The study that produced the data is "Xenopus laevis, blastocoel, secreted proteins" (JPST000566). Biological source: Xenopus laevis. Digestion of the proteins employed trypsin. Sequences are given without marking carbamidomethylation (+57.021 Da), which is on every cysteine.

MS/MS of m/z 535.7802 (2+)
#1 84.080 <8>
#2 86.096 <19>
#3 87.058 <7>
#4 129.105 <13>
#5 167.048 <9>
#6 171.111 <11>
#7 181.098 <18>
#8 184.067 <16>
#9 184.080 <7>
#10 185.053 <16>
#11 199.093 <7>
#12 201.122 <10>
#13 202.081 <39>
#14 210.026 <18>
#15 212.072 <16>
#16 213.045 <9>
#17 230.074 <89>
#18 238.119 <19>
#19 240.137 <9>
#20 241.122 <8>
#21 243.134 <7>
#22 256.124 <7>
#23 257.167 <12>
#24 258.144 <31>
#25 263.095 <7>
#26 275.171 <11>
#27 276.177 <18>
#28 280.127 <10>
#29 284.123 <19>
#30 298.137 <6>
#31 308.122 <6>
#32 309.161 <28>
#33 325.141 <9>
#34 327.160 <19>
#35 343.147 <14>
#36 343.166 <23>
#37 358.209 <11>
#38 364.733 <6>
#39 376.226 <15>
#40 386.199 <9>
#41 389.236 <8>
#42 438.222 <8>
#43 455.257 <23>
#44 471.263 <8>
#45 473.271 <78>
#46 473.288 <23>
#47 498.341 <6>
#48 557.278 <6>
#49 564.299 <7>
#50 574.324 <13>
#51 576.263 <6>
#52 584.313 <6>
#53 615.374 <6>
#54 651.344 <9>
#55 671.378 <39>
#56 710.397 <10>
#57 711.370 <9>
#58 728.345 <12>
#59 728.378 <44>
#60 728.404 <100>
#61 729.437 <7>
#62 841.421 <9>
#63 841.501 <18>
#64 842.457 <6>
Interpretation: NDIGPTPTQK
Estimated probability: 99%
PTMs: none
Chemical formula: C45H75N13O17
Calculated mass: 1069.5404 Da
Bonds covered: 7 of 9
Residues whose order the peaks leave open: N1-D2, Q9-K10
Ion assignments: 275.17 = y2 +QK | 376.23 = y3 +T | 473.27 = y4 +P | 574.32 = y5 +T | 671.38 = y6 +P | 728.40 = y7 +G | 841.50 = y8 +I | 230.07 = b2 +ND | 343.17 = b3 +I | 129.11 = y1-H2O | 257.17 = y2-H2O | 258.14 = y2-NH3 | 358.21 = y3-H2O | 455.26 = y4-H2O | 557.28 = y5-NH3 | 710.40 = y7-H2O | 711.37 = y7-NH3 | 212.07 = b2-H2O | 213.05 = b2-NH3 | 325.14 = b3-H2O | 87.06 = a1 | 202.08 = a2 | 171.11 = internal IG | 84.08 = imm. K-NH3 | 86.10 = imm. L/I